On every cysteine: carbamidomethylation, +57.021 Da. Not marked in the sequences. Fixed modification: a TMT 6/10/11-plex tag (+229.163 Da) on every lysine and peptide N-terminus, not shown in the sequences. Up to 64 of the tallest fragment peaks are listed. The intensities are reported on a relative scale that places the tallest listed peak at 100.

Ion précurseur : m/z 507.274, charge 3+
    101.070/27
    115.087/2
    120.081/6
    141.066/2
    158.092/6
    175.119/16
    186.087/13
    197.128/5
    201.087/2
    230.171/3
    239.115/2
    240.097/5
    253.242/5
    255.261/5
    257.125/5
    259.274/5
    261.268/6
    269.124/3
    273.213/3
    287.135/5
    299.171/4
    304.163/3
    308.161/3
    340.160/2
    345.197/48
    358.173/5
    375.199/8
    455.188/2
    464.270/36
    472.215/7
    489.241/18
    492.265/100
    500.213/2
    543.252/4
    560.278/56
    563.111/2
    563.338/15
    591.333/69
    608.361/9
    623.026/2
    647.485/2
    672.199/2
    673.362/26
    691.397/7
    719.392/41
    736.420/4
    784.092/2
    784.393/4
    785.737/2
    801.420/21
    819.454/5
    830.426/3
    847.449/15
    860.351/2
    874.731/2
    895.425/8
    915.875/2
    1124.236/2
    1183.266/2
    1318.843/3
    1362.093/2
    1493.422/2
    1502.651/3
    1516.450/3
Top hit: DFVQQLANAER
Reliability: near certain
Chemical formula: C63[13C]4H107N18[15N]O21 | Monoisotopic mass: 1518.7993 Da | Intensity explained: 84% | Backbone bonds with an ion: 10 of 10 | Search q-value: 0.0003 | Protein match: Rootletin (MGAL_10B030738, A0A8B6DTX0) | Taxon: Mytilus galloprovincialis | Observed mass: 1518.800 Da
Interpreted peaks:
m/z 175.119: y1
m/z 304.163: y2
m/z 375.199: y3
m/z 489.241: y4
m/z 560.278: y5
m/z 673.362: y6
m/z 801.420: y7
m/z 345.197: b1
m/z 492.265: b2
m/z 591.333: b3
m/z 719.392: b4
m/z 847.449: b5
m/z 158.092: y1-17
m/z 287.135: y2-17
m/z 358.173: y3-17
m/z 472.215: y4-17
m/z 543.252: y5-17
m/z 784.393: y7-17
m/z 830.426: b5-17
m/z 464.270: a2
m/z 563.338: a3
m/z 691.397: a4
m/z 819.454: a5
m/z 186.087: internal-AN
m/z 201.087: internal-AE
m/z 257.125: internal-QQ
m/z 299.171: internal-LAN
m/z 101.070: imm. Q
m/z 120.081: imm. F
m/z 230.171: whole tag

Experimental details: Taxonomy: Mytilus galloprovincialis. The sample: run type: fraction series; material: gills; mixed conditions: control, solvent control (acetone) and TDCPP 10 µg/L at 7 and 28 days; extract: high pH reversed-phase peptide fraction; fraction: fraction 4. The peptides come from proteins digested with trypsin. Spectra from LTQ Orbitrap Elite.